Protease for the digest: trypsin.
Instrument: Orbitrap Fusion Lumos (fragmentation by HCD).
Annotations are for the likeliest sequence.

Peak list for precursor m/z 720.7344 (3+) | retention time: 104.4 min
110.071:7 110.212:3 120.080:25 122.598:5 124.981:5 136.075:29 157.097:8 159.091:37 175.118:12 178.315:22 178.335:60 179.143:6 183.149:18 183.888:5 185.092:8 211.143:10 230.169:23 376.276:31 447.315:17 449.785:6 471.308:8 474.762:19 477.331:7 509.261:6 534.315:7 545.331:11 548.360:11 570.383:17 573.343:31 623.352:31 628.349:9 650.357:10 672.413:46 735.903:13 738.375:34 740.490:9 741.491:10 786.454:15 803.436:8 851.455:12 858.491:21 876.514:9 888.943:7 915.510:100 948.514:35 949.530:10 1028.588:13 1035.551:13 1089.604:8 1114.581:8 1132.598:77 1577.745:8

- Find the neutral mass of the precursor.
  From (m/z − 1.00728) × 3 we get 2159.181 Da.

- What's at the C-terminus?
  Arginine (R)

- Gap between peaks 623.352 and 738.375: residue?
  The spacing comes out at 115.023. That corresponds to aspartate (D), residue mass 115.027.

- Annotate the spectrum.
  {"y1 +R": 175.118, "y5": 623.352, "y6 +D": 738.375, "y7 +I": 851.455, "y8 +P": 948.514, "y8++": 474.762, "y9 +S": 1035.551, "y10 +P": 1132.598, "b3 +[+229.1629]-ITE": 573.343, "b4 +V": 672.413, "b5 +W": 858.491, "b6 +G": 915.510, "b7 +I": 1028.588, "y10-H2O": 1114.581, "y13-H2O++": 735.903, "int. PS-CO": 157.097, "int. IP-CO": 183.149, "int. PS": 185.092, "int. IP": 211.143, "imm(F)": 120.080, "imm(W)": 159.091, "whole tag": 230.169}

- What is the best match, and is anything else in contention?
  [+229.1629]-ITEVWGIPSPIDTVFTR [high]

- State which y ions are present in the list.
  y1, y5, y6, y7, y8, y9 and y10.

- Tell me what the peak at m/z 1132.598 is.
  The signal at m/z 1132.598 corresponds to y10, namely the last 10 residues (PSPIDTVFTR), charge 1+.

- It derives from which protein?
  Proteoglycan 4 (PRG4, Q92954), residues 1185 to 1201.